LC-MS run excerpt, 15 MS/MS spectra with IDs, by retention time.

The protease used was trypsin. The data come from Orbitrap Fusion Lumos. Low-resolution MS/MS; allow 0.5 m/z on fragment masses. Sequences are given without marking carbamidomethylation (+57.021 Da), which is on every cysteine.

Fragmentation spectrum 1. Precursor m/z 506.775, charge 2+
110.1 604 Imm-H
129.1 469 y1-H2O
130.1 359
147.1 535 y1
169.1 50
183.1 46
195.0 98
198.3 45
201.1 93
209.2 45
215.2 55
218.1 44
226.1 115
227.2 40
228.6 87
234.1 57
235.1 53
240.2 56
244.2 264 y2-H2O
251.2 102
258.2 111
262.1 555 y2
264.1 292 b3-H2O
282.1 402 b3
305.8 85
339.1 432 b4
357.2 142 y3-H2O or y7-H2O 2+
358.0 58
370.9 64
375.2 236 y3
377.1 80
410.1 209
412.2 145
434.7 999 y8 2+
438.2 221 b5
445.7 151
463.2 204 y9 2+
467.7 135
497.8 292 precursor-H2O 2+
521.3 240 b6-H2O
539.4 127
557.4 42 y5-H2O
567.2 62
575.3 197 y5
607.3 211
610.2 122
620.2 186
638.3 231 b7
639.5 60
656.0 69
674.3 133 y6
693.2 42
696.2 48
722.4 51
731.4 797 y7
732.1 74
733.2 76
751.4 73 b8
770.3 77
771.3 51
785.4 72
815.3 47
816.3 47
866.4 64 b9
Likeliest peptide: SGHGVTVLDK 0.99

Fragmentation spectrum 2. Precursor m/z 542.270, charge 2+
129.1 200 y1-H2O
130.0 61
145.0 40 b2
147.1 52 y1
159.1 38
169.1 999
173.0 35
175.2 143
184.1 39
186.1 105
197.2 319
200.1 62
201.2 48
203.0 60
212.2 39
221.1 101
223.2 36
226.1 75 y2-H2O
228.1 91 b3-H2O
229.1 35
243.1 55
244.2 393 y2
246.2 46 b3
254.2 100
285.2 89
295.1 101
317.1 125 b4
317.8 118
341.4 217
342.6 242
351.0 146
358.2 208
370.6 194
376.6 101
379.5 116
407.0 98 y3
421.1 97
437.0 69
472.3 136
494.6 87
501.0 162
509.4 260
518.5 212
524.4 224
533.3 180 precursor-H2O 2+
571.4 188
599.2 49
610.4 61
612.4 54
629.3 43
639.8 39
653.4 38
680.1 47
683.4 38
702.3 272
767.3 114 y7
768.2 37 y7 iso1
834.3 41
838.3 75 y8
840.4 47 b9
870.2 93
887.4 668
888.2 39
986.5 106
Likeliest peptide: SGTASSVSYPK 0.90

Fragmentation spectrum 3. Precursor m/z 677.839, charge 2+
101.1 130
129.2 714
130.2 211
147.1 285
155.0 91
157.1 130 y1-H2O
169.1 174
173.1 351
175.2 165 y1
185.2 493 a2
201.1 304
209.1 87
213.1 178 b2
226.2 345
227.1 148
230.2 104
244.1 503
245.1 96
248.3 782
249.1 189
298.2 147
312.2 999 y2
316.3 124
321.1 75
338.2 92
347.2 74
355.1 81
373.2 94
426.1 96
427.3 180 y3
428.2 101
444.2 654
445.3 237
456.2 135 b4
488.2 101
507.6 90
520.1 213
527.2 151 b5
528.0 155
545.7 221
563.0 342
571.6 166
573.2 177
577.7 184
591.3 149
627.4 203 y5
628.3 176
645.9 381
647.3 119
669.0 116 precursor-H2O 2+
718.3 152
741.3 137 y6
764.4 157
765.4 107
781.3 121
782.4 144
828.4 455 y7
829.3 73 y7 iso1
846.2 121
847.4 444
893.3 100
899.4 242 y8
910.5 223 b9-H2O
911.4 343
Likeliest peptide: VLQDASNSIDHR 0.99

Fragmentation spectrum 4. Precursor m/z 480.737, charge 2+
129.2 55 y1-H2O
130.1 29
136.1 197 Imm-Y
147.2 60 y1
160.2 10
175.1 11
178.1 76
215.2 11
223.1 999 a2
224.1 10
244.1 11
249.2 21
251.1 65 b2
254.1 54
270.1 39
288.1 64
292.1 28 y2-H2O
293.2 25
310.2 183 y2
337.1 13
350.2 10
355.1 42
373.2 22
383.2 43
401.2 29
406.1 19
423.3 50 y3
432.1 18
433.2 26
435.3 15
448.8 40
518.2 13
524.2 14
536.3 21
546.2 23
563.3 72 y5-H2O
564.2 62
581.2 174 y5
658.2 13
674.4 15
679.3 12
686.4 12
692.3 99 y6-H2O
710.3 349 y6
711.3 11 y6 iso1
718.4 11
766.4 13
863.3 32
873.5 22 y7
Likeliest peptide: SYEGTLYK 0.99

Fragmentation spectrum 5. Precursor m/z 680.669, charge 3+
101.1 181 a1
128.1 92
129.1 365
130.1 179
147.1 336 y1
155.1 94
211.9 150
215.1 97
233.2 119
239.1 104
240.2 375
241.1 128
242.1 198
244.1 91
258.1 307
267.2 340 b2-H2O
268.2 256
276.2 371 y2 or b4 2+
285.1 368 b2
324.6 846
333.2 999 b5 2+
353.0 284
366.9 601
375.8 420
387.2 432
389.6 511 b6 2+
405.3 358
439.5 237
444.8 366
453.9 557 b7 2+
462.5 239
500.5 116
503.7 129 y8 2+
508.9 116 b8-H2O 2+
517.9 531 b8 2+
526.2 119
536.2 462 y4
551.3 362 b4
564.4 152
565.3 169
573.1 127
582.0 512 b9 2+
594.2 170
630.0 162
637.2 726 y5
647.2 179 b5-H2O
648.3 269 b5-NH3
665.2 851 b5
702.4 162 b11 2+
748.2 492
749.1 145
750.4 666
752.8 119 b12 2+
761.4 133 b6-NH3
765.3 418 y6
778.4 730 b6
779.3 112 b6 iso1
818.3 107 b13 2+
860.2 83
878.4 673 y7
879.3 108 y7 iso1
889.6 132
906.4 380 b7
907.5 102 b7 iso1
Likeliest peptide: QRHENIQQQLQTMEEK 0.98

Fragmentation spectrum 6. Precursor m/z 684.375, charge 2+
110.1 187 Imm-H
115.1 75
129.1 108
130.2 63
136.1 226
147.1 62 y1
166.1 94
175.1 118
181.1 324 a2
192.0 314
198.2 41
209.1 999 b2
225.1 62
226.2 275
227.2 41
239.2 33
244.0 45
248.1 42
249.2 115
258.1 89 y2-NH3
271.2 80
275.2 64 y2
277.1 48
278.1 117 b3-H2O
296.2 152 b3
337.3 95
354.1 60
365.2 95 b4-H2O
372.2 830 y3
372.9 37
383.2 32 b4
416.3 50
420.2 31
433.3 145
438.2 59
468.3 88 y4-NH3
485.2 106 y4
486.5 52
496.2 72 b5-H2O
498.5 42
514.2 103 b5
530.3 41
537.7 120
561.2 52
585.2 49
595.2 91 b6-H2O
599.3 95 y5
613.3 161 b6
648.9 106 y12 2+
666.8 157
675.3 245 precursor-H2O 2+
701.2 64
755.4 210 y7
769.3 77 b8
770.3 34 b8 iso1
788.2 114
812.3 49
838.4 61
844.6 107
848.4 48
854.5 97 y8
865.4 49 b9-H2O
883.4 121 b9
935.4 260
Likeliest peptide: AHSSMVGVNLPKK 0.99

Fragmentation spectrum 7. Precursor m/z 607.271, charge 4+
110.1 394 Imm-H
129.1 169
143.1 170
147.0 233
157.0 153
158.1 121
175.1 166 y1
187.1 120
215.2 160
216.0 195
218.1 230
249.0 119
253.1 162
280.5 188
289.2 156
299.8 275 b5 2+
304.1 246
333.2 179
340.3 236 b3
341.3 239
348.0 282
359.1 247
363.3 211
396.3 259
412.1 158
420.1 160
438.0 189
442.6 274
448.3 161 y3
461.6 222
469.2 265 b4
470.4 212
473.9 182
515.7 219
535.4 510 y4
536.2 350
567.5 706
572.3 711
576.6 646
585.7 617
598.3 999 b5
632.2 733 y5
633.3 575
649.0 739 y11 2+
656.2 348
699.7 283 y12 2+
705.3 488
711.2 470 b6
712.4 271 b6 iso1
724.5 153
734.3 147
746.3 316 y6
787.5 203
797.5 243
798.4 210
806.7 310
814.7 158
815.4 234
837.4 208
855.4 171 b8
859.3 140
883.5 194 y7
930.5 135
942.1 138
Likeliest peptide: SDHEELSGSSTNLADHNPSSWR 0.99

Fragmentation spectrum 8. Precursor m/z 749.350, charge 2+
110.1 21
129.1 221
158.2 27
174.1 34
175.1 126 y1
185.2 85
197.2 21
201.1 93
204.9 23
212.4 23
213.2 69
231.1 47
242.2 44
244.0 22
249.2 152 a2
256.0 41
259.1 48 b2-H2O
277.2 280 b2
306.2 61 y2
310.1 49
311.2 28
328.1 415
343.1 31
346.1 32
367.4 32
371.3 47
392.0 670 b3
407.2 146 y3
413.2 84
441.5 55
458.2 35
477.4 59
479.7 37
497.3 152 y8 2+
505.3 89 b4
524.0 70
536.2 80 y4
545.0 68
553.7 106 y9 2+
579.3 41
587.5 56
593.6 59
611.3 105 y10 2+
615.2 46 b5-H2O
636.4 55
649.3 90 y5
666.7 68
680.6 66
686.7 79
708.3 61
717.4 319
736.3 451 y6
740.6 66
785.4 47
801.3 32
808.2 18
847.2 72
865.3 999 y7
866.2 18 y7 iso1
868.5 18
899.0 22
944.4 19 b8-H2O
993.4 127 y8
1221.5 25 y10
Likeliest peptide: M(+15.99)EDIKESIETMR 0.99

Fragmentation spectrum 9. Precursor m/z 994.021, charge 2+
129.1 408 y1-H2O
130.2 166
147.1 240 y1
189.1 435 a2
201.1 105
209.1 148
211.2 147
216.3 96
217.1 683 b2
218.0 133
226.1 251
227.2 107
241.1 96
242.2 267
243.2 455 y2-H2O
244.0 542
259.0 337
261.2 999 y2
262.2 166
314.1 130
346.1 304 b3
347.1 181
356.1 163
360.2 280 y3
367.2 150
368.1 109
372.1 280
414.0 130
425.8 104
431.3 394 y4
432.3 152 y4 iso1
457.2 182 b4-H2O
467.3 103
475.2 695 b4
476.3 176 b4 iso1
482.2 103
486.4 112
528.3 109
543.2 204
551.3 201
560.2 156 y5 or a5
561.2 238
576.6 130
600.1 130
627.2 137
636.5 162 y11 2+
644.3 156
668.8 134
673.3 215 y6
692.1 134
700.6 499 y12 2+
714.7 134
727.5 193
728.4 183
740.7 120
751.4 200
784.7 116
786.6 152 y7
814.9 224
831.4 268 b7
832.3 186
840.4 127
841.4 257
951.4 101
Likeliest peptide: SEEELKDKNQLLEAVNK 0.99

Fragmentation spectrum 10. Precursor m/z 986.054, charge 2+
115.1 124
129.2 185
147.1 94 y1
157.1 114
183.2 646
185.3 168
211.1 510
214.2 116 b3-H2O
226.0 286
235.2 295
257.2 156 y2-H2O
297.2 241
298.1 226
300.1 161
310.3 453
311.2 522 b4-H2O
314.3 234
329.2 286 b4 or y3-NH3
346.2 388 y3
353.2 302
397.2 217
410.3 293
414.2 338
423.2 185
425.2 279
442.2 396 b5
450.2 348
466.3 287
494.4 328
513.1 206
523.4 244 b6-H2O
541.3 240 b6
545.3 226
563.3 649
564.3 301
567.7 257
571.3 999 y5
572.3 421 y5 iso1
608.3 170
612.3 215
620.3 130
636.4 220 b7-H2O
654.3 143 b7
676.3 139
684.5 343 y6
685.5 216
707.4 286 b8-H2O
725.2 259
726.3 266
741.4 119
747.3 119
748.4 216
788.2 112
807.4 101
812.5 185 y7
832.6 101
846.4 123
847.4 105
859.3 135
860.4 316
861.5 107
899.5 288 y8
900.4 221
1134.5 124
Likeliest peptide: SGSPIVLALPHSQLPQAQK 0.99

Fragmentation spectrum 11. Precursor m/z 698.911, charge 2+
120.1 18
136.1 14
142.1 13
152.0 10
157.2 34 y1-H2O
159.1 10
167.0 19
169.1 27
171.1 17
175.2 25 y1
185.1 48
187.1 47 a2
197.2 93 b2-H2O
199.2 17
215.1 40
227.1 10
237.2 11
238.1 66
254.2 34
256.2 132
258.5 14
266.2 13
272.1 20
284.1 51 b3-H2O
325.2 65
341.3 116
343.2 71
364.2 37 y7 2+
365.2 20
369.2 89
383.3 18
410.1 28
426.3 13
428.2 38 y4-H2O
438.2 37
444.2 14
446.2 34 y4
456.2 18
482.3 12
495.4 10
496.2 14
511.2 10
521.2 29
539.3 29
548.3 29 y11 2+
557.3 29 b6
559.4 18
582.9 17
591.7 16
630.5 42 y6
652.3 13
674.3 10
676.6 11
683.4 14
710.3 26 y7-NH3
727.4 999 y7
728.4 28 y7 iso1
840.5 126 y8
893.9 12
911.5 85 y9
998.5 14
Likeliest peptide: LTSPSAIPAITIGR 0.99

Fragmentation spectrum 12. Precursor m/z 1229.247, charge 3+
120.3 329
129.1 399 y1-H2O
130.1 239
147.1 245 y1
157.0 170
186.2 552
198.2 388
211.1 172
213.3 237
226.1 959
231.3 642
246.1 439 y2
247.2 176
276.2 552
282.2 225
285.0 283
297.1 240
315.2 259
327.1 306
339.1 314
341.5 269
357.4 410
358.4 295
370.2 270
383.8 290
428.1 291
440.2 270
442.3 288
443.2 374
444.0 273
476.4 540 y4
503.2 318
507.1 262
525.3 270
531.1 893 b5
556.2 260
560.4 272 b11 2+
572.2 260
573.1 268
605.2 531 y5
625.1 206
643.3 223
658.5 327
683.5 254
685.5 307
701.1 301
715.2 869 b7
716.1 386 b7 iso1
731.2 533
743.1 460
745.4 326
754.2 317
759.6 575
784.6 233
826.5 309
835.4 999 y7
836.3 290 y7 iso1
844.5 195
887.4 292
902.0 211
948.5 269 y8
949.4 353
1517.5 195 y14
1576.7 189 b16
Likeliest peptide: TDGKELAGTMDGEGTLFQTESPQSGSILTEETEVK 0.90

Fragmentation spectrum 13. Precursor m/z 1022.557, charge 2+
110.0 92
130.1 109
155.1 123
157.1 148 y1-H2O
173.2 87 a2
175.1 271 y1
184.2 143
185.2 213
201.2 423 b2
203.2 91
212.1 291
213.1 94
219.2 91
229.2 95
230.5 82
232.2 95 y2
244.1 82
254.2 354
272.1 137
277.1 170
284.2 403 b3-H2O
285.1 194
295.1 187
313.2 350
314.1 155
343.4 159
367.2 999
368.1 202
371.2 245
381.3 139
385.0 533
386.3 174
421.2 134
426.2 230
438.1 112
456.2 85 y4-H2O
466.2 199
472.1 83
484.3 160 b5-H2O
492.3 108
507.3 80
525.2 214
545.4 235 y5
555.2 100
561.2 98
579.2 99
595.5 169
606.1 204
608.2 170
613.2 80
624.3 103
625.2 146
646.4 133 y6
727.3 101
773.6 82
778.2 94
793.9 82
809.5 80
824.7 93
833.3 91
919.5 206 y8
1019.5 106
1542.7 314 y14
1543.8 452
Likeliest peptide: LSTTVPNTIVVSWTAEIGR 0.90

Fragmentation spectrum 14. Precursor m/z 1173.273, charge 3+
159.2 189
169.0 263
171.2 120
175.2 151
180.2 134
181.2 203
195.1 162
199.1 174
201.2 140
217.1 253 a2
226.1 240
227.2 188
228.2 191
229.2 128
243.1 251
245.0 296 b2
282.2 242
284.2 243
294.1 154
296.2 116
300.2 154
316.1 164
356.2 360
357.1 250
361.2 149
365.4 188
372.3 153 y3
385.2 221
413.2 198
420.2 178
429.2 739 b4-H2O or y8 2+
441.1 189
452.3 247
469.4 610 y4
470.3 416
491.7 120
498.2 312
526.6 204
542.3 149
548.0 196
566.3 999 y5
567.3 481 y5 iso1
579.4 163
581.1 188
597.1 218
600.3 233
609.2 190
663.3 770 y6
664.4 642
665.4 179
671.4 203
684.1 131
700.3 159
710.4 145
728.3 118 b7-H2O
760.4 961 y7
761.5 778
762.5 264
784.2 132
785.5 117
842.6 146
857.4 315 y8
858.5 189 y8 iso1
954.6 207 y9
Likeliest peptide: IMTTLSVLLGVDLGSM(+15.99)DEEEEIATPPPPPPPKK 0.85

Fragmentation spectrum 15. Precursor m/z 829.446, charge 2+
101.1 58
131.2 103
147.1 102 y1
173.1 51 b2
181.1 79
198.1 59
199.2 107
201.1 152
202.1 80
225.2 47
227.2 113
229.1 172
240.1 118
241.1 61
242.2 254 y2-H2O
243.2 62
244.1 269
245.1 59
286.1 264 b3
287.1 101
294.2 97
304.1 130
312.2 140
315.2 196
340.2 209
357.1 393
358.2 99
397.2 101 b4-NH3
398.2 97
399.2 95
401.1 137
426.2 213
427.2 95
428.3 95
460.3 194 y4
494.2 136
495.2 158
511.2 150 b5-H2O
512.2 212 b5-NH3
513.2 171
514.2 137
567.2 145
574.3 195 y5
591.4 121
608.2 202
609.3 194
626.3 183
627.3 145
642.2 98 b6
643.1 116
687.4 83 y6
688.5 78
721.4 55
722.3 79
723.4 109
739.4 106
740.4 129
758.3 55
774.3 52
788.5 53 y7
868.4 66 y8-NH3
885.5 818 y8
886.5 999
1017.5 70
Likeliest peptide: GDLQDLMPTINSLIK 0.99